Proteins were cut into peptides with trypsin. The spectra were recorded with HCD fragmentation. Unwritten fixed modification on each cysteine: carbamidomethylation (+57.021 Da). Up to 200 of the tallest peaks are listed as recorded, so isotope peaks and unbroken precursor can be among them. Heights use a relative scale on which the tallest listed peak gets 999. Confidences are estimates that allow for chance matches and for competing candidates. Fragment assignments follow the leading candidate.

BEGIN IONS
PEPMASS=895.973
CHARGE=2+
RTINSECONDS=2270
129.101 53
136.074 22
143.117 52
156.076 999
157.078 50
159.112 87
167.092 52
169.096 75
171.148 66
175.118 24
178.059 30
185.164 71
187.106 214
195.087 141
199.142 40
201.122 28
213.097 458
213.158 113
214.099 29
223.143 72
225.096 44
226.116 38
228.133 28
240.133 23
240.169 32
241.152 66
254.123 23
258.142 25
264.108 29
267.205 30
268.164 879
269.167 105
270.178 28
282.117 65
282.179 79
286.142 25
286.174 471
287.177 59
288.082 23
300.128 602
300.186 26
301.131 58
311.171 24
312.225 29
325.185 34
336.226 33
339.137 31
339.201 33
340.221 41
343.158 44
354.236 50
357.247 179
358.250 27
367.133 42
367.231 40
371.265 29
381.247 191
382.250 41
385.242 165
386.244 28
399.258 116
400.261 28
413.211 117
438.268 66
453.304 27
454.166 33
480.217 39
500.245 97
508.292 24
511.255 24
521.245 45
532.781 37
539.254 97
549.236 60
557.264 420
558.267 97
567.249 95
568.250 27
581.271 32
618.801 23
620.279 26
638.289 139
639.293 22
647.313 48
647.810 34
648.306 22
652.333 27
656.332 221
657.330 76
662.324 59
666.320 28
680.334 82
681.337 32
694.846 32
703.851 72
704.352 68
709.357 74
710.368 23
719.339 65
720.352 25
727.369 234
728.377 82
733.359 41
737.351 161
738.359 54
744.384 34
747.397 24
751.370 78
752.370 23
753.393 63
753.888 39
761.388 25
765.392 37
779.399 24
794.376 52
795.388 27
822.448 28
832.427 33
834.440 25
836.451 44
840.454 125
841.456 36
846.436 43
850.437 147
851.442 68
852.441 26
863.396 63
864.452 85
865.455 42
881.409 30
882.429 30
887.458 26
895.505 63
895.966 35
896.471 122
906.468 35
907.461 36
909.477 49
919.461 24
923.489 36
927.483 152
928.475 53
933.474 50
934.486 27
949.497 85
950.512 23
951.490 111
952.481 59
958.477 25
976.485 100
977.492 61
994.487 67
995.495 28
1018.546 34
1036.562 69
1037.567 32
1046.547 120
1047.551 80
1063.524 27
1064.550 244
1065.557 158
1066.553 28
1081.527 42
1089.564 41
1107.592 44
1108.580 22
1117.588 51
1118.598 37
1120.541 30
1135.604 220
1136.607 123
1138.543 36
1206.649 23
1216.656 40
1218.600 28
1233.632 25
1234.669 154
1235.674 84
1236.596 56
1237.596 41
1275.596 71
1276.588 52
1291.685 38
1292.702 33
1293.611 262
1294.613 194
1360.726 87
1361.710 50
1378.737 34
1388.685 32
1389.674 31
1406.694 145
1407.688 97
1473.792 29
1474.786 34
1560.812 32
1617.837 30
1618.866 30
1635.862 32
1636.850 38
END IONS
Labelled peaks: 156.076 [y1], 213.097 [y2], 300.128 [y3], 413.211 [y4], 500.245 [y5], 557.264 [y6], 656.332 [y7], 727.369 [y8], 840.454 [y9], 927.483 [y10], 1064.550 [y11], 1236.596 [y13], 618.801 [y13^2], 1293.611 [y14], 647.313 [y14^2], 1406.694 [y15], 703.851 [y15^2], 846.436 [y18^2], 187.106 [b2], 286.174 [b3], 385.242 [b4], 864.452 [b9], 951.490 [b10], 1135.604 [b12], 1234.669 [b13], 1291.685 [b14], 1378.737 [b15], 1635.862 [b18], 195.087 [y2-H2O], 282.117 [y3-H2O], 539.254 [y6-H2O], 709.357 [y8-H2O], 822.448 [y9-H2O], 909.477 [y10-H2O], 1275.596 [y14-H2O], 1388.685 [y15-H2O], 694.846 [y15-H2O^2], 744.384 [y16-H2O^2], 169.096 [b2-H2O], 268.164 [b3-H2O], 367.231 [b4-H2O], 933.474 [b10-H2O], 1117.588 [b12-H2O], 1216.656 [b13-H2O], 1473.792 [b16-H2O], 1617.837 [b18-H2O], 159.112 [a2], 357.247 [a4], 923.489 [a10], 887.458 [precursor-NH3^2], 895.966 [precursor^2], 171.148 [internal VV-CO], 185.164 [internal VL-CO], 199.142 [internal VV], 201.122 [internal SL], 213.158 [internal VL], 225.096 [internal HS], 228.133 [internal LGG], 240.133 [internal GSI-H2O], 258.142 [internal GSI], 270.178 [internal VLG], 312.225 [internal VVL], 343.158 [internal LGGD], 367.133 [internal GGDH], 399.258 [internal SVVL], 157.078 [y1+i], 214.099 [y2+i], 269.167 [b3-H2O+i], 287.177 [b3+i], 301.131 [y3+i], 358.250 [a4+i], 386.244 [b4+i], 400.261 [internal SVVL+i], 558.267 [y6+i], 647.810 [y14^2+i], 648.306 [y14^2+2i], 657.330 [y7+i], 704.352 [y15^2+i], 728.377 [y8+i], 841.456 [y9+i], 865.455 [b9+i], 1065.557 [y11+i], 1066.553 [y11+2i], 1118.598 [b12-H2O+i], 1136.607 [b12+i], 1235.674 [b13+i], 1237.596 [y13+i], 1294.613 [y14+i], 1407.688 [y15+i], 1474.786 [b16-H2O+i]
Likeliest peptide: VSVVLGGDHSLAVGSISGH [0.99]
Elemental formula: C77H127N23O26
Calculated monoisotopic mass: 1789.9323 Da
Backbone bonds with an ion: 17 of 18
Precursor neutral mass: 1789.931 Da